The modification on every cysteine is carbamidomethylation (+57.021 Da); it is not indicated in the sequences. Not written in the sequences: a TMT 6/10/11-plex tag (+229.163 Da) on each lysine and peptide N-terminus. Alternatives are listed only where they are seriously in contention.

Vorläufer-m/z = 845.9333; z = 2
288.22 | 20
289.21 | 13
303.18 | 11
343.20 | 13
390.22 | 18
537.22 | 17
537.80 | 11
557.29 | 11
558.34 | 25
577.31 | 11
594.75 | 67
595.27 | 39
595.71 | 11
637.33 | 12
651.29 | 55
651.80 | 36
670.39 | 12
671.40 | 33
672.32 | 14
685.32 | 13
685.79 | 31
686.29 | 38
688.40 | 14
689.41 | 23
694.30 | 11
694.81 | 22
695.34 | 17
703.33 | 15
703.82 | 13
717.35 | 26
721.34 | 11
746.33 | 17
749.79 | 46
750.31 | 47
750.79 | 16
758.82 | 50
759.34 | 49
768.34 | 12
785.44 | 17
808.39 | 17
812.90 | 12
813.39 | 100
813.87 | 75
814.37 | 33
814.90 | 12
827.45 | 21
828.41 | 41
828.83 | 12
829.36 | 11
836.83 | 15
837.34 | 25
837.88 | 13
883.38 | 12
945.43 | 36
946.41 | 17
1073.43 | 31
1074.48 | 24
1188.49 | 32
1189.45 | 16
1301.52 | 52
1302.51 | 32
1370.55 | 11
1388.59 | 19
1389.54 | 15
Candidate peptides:
* LFSGSSHQDLSQR, probability 90%
PTMs: only the fixed ones
Chemical formula: C69[13C]4H116N21[15N]O24
Calculated monoisotopic mass: 1689.8637 Da
Precursor mass error: -6.9 ppm
Neutral mass: 1689.852 Da
Peptide ends: one end was not made by the enzyme
Interpreted peaks:
y2: 303.18
b1: 343.20
y3: 390.22
b3: 577.31
b9^2: 594.75
b10^2: 651.29
b5-H2O: 703.33
b5: 721.34
y6: 746.33
b12^2: 758.82
b6: 808.39
parent-H2O^2: 836.83
y7: 883.38
b7: 945.43
b7 iso1: 946.41
b8: 1073.43
b8 iso1: 1074.48
b9: 1188.49
b9 iso1: 1189.45
b10: 1301.52
b10 iso1: 1302.51
b11-H2O: 1370.55
b11: 1388.59
b11 iso1: 1389.54

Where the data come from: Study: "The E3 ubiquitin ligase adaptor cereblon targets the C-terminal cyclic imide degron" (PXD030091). The study's record names Homo sapiens and Bos taurus. Sample conditions: strain: HEK293T; material: cells. Proteins were cut into peptides with trypsin. The peptide ions were fragmented by CID; the mass spectrometer was Orbitrap Fusion Lumos. Low-resolution MS/MS; allow 0.5 m/z on fragment masses.